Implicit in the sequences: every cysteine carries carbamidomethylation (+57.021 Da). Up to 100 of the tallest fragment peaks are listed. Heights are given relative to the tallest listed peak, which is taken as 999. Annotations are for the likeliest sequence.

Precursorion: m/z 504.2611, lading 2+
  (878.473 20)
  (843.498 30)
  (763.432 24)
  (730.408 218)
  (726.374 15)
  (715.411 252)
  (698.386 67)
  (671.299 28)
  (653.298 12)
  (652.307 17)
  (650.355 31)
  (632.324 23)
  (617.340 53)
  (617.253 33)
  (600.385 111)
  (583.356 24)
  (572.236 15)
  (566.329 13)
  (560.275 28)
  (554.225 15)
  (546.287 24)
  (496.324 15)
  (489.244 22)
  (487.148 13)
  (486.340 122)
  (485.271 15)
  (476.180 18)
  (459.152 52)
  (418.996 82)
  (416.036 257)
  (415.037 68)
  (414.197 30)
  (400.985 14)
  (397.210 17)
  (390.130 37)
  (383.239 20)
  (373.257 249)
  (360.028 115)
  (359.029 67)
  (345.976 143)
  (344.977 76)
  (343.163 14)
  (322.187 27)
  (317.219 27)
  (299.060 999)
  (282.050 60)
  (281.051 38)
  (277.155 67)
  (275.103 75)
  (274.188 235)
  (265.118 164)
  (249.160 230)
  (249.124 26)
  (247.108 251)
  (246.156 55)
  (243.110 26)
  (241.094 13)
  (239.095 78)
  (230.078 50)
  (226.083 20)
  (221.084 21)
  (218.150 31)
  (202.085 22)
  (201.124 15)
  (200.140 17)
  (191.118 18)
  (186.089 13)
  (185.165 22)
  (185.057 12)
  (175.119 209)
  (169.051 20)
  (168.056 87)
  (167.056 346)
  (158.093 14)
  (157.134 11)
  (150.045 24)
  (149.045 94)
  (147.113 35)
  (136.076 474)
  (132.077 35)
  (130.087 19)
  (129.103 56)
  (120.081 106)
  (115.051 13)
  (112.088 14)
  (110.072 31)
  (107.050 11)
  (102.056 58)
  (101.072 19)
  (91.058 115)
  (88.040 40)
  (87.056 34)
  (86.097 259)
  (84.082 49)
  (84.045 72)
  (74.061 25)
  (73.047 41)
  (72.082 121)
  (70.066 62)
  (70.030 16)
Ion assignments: 72.082 immonium V; 84.045 immonium E-18; 86.097 immonium L/I; 87.056 immonium N; 88.040 immonium D; 102.056 a1; 112.088 immonium R-17; 136.076 immonium Y; 158.093 y1-17; 175.119 y1; 265.118 a2; 274.188 y2; 275.103 b2-18; 343.163 internal DNL; 373.257 y3; 390.130 b3-18; 486.340 y4; 583.356 y5-17; 600.385 y5; 617.253 b5-18; 698.386 y6-17; 715.411 y6; 878.473 y7
Hits: {"EYDNLVVR": "firm, 99%"}
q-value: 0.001; Measured neutral mass: 1006.508 Da; Residues whose order the peaks leave open: none

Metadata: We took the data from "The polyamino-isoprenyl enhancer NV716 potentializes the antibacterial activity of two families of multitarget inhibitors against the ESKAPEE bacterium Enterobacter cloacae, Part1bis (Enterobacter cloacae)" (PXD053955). The sample derives from Enterobacter cloacae. The sample: strain: ATCC 23355; material: cell lysate; extract: streptavidin enrichment of click-labelled proteins. Protein cleavage by trypsin. Spectrometer: Q Exactive Plus. The software merged each recognised isotope cluster into one peak at charge 1.